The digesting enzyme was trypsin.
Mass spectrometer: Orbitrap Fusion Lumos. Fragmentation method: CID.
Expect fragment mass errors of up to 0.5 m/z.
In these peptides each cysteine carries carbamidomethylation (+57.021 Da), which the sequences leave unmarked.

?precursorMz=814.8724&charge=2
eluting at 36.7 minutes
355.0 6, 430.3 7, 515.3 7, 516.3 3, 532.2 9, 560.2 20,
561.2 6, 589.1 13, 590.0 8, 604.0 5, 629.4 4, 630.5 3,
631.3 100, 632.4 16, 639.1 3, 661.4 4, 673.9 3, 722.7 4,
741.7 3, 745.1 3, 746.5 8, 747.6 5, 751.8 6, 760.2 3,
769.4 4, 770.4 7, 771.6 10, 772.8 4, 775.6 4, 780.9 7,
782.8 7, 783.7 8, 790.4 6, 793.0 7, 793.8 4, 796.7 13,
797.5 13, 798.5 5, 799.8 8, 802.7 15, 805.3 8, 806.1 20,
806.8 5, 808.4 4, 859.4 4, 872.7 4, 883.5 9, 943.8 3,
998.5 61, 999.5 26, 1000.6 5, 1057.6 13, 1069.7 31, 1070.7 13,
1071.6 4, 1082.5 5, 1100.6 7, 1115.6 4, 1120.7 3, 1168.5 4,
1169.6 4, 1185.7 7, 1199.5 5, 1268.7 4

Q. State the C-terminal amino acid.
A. Arginine, i.e. R.

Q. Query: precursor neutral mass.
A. Applying (m/z − 1.00728) × 2 yields 1627.730 Da.

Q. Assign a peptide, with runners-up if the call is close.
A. FCDHPLLDPAGACR, probability 99%

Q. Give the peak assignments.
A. 631.3 is y6 | 998.5 is b8 | 1069.7 is y10 | 999.5 is b8 M+1 | 806.1 is p-H2O^2+ | 560.2 is b4 | 632.4 is y6 M+1 | 1070.7 is y10 M+1 | 883.5 is b7 | 532.2 is a4 | 746.5 is y7 | 430.3 is y8^2+ | 770.4 is b6 | 561.2 is b4 M+1 | 747.6 is y7 M+1 | 859.4 is y8 | 661.4 is y12^2+ | 629.4 is a5